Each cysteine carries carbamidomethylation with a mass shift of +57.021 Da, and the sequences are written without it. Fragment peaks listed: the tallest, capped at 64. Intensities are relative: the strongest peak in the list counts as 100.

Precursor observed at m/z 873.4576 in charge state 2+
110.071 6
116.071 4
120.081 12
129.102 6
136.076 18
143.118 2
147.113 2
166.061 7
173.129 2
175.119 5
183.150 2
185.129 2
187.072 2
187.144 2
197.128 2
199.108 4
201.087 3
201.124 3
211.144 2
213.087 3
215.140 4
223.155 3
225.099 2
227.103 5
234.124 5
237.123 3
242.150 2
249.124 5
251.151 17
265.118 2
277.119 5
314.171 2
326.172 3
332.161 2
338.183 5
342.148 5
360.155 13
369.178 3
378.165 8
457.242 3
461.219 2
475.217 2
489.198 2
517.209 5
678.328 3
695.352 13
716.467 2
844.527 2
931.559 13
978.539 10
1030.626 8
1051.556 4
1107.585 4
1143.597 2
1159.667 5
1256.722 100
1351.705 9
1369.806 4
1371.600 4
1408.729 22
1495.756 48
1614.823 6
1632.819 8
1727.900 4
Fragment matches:
175.12: y1+
695.35: y5+
978.54: y8+
1107.59: y9+
1351.71: y11+
1408.73: y12+
1495.76: y13+
1632.82: y14+
251.15: b2+
338.18: b3+
1051.56: b10+
678.33: y5-NH3+
223.16: a2+
110.07: imm(H)
120.08: imm(F)
Likeliest peptide: IHSGPFEGLIPFFER (high)
Mods: none; Molecular formula: C84H120N20O21; Calculated monoisotopic mass: 1744.8937 Da; Precursor mass error: +4.0 ppm; Backbone bonds with an ion: 8 of 14; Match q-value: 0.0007; Precursor neutral mass: 1744.901 Da; Order taken from the database: P5-F6, G8-I10, P11-E14
Probable second peptide in the scan: EFTLPEVSQTLILTR, charge 2, m/z 873.99; its peaks: b2+ 277.12, b3+ 378.17, y6+ 716.47, y7+ 844.53, y8+ 931.56, y9+ 1030.63, y10+ 1159.67, y11+ 1256.72, y12+ 1369.81

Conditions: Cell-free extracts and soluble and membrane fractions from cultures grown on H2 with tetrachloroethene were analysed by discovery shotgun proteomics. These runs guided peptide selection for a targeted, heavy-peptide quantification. Digest: trypsin. The peptides were measured on Orbitrap Exploris 480.